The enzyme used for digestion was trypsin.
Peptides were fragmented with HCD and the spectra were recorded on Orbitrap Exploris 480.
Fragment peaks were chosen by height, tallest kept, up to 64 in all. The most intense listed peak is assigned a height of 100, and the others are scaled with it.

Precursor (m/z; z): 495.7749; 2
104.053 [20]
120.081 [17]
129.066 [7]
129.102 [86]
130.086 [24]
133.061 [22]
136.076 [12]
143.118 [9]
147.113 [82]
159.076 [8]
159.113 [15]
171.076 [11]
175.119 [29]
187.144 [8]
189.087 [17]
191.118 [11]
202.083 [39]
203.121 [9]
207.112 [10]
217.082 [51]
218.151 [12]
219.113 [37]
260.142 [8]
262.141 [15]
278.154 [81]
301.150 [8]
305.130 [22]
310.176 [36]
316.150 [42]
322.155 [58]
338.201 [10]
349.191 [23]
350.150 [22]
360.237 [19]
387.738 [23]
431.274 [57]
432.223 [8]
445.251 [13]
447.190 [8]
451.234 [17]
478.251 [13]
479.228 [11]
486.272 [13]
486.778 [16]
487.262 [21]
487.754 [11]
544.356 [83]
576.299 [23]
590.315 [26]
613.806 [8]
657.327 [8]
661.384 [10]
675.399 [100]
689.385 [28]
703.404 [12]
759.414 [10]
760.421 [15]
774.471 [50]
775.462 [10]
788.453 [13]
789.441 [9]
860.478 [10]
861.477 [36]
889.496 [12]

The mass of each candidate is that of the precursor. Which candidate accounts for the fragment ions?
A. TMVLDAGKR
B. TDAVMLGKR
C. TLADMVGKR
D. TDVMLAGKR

Answer: D

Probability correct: 0.99
Labelled peaks: y1 at 175.119, y3 at 360.237, y4 at 431.274, y5 at 544.356, y6 at 675.399, y6++ at 338.201, y7 at 774.471, y7++ at 387.738, y8 at 889.496, y8++ at 445.251, b2 at 217.082, b3 at 316.150, b4 at 447.190, a2 at 189.087, parent-NH3++ at 487.262, imm(M) at 104.053